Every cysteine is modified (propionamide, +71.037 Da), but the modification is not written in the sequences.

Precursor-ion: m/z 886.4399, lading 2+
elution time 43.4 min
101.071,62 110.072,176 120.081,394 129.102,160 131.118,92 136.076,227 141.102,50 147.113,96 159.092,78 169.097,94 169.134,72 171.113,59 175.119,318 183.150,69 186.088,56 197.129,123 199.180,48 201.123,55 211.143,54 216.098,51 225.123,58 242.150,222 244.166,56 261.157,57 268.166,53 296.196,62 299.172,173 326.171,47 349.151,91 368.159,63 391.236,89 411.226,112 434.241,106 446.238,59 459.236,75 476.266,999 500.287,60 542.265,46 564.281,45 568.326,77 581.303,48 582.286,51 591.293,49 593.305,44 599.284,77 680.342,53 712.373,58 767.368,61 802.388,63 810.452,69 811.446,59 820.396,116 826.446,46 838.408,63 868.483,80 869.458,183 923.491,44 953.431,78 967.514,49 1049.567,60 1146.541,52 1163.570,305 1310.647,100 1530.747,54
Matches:
* LQGYFPIDASSFANNK (prob. 99%)
PTMs: none
Formula: C81H118N20O25
Theoretical neutral mass: 1770.8577 Da
Intensity explained: 40%
Bonds covered: 12 of 15
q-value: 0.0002
Measured neutral mass: 1770.865 Da
Residues whose order the peaks leave open: L1-Q2, P6-I7, A13-N14
Peaks accounted for: imm(F) = 120.08, y(11) = 1163.57, imm(Y) = 136.08, b(2) = 242.15, b(3) = 299.17, y(1)-18 = 129.10, y(8)-18 = 820.40, y(12) = 1310.65, y(1) = 147.11, int QGY = 349.15, y(9) = 953.43, int GYF = 368.16, y(8) = 838.41, imm(Q) = 101.07, y(7) = 767.37, y(4) = 446.24, b(2)-17 = 225.12, y(2) = 261.16, y(6) = 680.34, y(11)-17 = 1146.54, y(11)^2 = 582.29, b(5)-18 = 591.29, int PID = 326.17, y(5) = 593.31

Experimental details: Peptides were produced with trypsin as the protease. Instrument for these spectra: Q Exactive.